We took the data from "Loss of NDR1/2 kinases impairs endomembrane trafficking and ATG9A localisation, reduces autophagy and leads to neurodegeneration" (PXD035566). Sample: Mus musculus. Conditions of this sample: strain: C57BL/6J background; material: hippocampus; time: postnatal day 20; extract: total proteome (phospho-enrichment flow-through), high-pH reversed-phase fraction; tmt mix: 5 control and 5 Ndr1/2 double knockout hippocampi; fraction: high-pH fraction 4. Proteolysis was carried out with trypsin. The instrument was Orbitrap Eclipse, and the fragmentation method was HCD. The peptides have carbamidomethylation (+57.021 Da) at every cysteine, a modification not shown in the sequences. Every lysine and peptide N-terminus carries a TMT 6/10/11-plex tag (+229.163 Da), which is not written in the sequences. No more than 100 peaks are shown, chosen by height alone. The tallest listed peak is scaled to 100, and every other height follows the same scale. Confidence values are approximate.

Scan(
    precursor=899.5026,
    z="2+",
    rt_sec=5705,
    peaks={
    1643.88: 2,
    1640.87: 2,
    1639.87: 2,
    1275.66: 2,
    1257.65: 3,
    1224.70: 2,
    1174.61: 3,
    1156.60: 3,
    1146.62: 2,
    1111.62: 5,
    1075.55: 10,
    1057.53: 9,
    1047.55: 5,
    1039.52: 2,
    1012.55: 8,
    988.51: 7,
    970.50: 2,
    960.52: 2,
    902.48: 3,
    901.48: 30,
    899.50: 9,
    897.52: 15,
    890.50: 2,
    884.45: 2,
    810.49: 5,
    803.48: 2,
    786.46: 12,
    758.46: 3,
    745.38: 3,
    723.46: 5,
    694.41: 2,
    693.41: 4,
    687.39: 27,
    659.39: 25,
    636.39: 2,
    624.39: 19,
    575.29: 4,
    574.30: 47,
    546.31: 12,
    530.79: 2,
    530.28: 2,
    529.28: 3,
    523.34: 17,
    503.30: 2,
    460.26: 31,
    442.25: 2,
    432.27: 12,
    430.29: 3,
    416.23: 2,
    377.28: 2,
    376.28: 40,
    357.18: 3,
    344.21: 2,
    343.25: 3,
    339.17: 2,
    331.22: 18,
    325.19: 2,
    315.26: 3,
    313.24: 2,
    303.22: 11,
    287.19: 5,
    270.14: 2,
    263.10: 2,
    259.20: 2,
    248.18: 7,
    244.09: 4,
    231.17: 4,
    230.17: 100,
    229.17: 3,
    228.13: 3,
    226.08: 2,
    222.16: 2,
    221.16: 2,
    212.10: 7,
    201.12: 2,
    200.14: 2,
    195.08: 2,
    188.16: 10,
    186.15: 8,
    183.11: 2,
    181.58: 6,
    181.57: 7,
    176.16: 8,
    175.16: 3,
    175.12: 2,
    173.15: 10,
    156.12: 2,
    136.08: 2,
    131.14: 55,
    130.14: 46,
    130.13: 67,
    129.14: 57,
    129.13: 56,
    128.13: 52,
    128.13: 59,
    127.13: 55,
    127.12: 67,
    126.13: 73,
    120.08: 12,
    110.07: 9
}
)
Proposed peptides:
  TENLVDSSVTFK	99%
Modified residues: only the fixed ones | Elemental formula: C74[13C]8H134N16[15N]2O26 | Backbone bonds with an ion: 11 of 11 | From protein: Vesicle-associated membrane protein 7 (Vamp7, P70280) | Location: 161-172 | Precursor neutral mass: 1796.991 Da
Assignments:
| m/z | ion |
|---|---|
| 120.08 | immonium F |
| 126.13 | tag reporter |
| 127.12 | tag reporter |
| 127.13 | tag reporter |
| 128.13 | tag reporter |
| 128.13 | tag reporter |
| 129.13 | tag reporter |
| 129.14 | tag reporter |
| 130.13 | tag reporter |
| 130.14 | tag reporter |
| 131.14 | tag reporter |
| 183.11 | int VT-H2O |
| 200.14 | int NL-CO |
| 201.12 | int VT |
| 226.08 | int EN-H2O |
| 228.13 | int NL |
| 230.17 | whole tag |
| 231.17 | whole tag isotope |
| 244.09 | int EN |
| 303.22 | a(1) |
| 331.22 | b(1) |
| 339.17 | int ENL-H2O |
| 357.18 | int ENL |
| 376.28 | y(1) |
| 377.28 | y(1) isotope |
| 432.27 | a(2) |
| 442.25 | b(2)-H2O |
| 460.26 | b(2) |
| 523.34 | y(2) |
| 546.31 | a(3) |
| 574.30 | b(3) |
| 624.39 | y(3) |
| 659.39 | a(4) |
| 687.39 | b(4) |
| 723.46 | y(4) |
| 758.46 | a(5) |
| 786.46 | b(5) |
| 810.49 | y(5) |
| 884.45 | b(6)-NH3 |
| 890.50 | precursor-H2O(2+) |
| 897.52 | y(6) |
| 899.50 | precursor(2+) |
| 901.48 | b(6) |
| 902.48 | b(6) isotope |
| 960.52 | a(7) |
| 970.50 | b(7)-H2O |
| 988.51 | b(7) |
| 1012.55 | y(7) |
| 1047.55 | a(8) |
| 1057.53 | b(8)-H2O |
| 1075.55 | b(8) |
| 1111.62 | y(8) |
| 1146.62 | a(9) |
| 1156.60 | b(9)-H2O |
| 1174.61 | b(9) |
| 1224.70 | y(9) |
| 1257.65 | b(10)-H2O |
| 1275.66 | b(10) |